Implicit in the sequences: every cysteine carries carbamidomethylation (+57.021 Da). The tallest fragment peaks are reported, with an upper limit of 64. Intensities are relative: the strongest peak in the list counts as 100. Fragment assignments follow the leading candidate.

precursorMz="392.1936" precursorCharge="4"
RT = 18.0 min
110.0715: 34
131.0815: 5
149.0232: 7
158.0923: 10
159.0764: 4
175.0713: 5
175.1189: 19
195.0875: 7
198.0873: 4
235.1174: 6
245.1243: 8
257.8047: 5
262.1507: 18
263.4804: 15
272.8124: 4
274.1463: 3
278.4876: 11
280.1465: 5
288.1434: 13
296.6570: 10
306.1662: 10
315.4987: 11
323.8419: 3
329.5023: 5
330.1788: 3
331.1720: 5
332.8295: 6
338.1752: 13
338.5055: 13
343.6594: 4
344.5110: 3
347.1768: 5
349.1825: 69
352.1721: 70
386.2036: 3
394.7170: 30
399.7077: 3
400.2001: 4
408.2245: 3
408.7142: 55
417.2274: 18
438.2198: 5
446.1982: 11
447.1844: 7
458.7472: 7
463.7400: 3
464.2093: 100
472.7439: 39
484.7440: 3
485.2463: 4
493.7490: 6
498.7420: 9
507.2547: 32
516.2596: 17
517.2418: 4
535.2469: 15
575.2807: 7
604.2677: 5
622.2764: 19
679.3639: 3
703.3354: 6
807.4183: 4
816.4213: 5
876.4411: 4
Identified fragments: 110.0715 is H immonium, 131.0815 is internal-SA-28, 158.0923 is y1-17, 159.0764 is internal-SA, 175.0713 is internal-SS, 175.1189 is y1, 195.0875 is b2, 235.1174 is b6^3+, 245.1243 is y2-17, 262.1507 is y2, 272.8124 is b7^3+, 288.1434 is b5^2+, 315.4987 is b8^3+, 331.1720 is y3-18, 343.6594 is b6-17^2+, 344.5110 is b9^3+, 349.1825 is y3, 352.1721 is b6^2+, 399.7077 is b7-18^2+, 400.2001 is b7-17^2+, 408.7142 is b7^2+, 438.2198 is b4, 446.1982 is y4-18, 447.1844 is y4-17, 463.7400 is b8-18^2+, 464.2093 is y4, 472.7439 is b8^2+, 507.2547 is b9-18^2+, 516.2596 is b9^2+, 535.2469 is y5, 575.2807 is b5, 604.2677 is y6-18, 622.2764 is y6, 703.3354 is b6, 816.4213 is b7
Assignment: HGSRHQLQSADSSR
Match confidence: 99%
Runners-up: none in contention
Modifications: none
Formula: C61H100N26O23
Precursor error: -0.1 ppm
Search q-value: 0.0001
Precursor neutral mass: 1564.745 Da

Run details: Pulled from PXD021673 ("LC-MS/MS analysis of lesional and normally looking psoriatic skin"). Source species: Homo sapiens. Punch biopsies homogenised in liquid nitrogen, SDC lysis with TCEP/chloroacetamide, trypsin digestion, SDB-RPS StageTip cleanup; nano-LC on C18 column (55 min gradient), Q Exactive Plus DDA with HCD, label-free MaxQuant quantification. Recorded for this sample: material: healthy skin; clinical group: healthy volunteer. Proteins were proteolysed with trypsin. Peptide fragmentation: HCD.